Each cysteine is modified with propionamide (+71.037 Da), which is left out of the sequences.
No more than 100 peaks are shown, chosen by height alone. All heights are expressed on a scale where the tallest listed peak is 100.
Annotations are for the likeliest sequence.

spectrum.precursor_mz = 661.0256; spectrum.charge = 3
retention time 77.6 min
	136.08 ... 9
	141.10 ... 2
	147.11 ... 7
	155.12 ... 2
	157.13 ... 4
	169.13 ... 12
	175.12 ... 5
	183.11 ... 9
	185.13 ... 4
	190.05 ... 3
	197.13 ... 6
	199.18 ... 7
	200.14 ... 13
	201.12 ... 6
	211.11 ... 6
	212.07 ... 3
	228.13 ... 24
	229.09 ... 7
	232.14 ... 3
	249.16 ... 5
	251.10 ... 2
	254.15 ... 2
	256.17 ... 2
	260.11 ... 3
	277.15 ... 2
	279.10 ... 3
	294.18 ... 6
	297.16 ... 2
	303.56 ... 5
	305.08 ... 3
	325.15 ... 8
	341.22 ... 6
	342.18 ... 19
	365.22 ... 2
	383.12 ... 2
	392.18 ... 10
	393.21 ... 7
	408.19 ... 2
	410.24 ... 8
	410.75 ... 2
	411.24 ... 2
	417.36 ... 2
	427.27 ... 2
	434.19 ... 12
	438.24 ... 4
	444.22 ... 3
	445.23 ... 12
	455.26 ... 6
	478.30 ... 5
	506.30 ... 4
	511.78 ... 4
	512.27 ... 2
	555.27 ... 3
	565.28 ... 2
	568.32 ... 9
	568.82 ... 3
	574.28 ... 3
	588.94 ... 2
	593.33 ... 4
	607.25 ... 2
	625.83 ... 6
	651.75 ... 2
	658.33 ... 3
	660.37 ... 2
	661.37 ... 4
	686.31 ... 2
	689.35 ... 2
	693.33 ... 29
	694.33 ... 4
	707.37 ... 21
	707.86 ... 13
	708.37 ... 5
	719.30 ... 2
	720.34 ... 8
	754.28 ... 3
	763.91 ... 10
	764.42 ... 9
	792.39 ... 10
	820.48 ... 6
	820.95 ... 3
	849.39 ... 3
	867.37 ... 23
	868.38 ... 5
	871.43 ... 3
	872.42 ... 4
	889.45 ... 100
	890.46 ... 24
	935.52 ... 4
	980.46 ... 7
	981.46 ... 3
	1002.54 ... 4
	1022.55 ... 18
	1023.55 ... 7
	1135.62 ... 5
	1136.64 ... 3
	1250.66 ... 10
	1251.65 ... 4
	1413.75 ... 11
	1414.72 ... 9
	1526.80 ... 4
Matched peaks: 147.11 is y1; 294.18 is y2; 365.22 is y3; 183.11 is y3++; 478.30 is y4; 593.33 is y5; 410.75 is y7++; 935.52 is y8; 1022.55 is y9; 511.78 is y9++; 1135.62 is y10; 568.32 is y10++; 1250.66 is y11; 625.83 is y11++; 1413.75 is y12; 707.37 is y12++; 1526.80 is y13; 763.91 is y13++; 228.13 is b2; 342.18 is b3; 455.26 is b4; 277.15 is y2-NH3; 211.11 is b2-NH3; 325.15 is b3-NH3; 438.24 is b4-NH3; 200.14 is a2; 427.27 is a4; 341.22 is internal NLI; 392.18 is internal IYD; 136.08 is imm Y; 568.82 is y10++ 13C; 764.42 is y13++ 13C; 1023.55 is y9 13C; 1251.65 is y11 13C
Interpretation: LNNLIYDISDVKDLAFK 99%
Modified residues: none | Formula: C91H145N21O28 | Calculated mass: 1980.0568 Da | Explained intensity: 38% | Cleavages seen: 14 of 16 | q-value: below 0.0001 | Protein's organism: Bos taurus | Measured neutral mass: 1980.055 Da | Residues the ladder does not order: L1-N2, V11-K12
Probable co-eluting peptide: LAMQEFM(ox)ILPVGAENFR, charge 3, m/z 661.33; its peaks: 175.12 is y1; 185.13 is b2; 565.28 is y4; 693.33 is y6; 720.34 is b6; 867.37 is b7; 889.45 is y8; 980.46 is b8; 1002.54 is y9

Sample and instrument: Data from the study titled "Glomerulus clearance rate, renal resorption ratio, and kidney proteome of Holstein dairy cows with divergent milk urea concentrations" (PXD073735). The biological source of the sample is Bos taurus. Sample conditions: strain: German Holstein; material: kidney cortex and medulla; medium: total mixed ration, 15% crude protein. For digestion, trypsin was used. Data were collected on Q Exactive HF.